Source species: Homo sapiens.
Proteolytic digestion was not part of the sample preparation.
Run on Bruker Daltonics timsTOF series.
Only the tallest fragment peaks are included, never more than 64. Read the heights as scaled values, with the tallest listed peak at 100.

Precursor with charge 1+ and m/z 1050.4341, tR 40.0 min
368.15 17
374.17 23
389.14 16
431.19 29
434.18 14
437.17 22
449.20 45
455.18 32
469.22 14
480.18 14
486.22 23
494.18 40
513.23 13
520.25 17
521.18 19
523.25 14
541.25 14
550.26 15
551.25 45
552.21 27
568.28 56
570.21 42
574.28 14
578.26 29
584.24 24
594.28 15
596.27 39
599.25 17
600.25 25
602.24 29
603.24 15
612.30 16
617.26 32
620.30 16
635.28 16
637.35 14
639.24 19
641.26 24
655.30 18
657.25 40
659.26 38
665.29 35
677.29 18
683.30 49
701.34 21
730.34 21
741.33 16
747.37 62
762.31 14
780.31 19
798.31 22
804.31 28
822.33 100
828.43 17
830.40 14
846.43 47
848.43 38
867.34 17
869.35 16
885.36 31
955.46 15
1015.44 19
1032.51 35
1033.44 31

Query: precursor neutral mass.
Subtract 1.00728 from the m/z and multiply the result by 1: 1049.427 Da.

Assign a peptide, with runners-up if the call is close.
- EVYGFSDSF, probability 99%

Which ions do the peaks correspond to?
822.33 is y7; 568.28 is a5; 683.30 is b6; 449.20 is b4; 596.27 is b5; 659.26 is y6; 665.29 is b6-H2O; 455.18 is y4; 885.36 is b8; 431.19 is b4-H2O; 578.26 is b5-H2O; 602.24 is y5; 804.31 is y7-H2O; 584.24 is y5-H2O; 641.26 is y6-H2O; 437.17 is y4-H2O; 780.31 is b7-H2O; 655.30 is a6; 867.34 is b8-H2O; 368.15 is internal YGF; 603.24 is y5 iso1

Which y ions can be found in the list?
y4, y5, y6 and y7.

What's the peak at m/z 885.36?
The ion observed at m/z 885.36 is b8. It represents the first 8 residues (EVYGFSDS), charge 1+.

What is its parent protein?
Rap guanine nucleotide exchange factor 1 (RAPGEF1, Q13905), residues 588 to 596.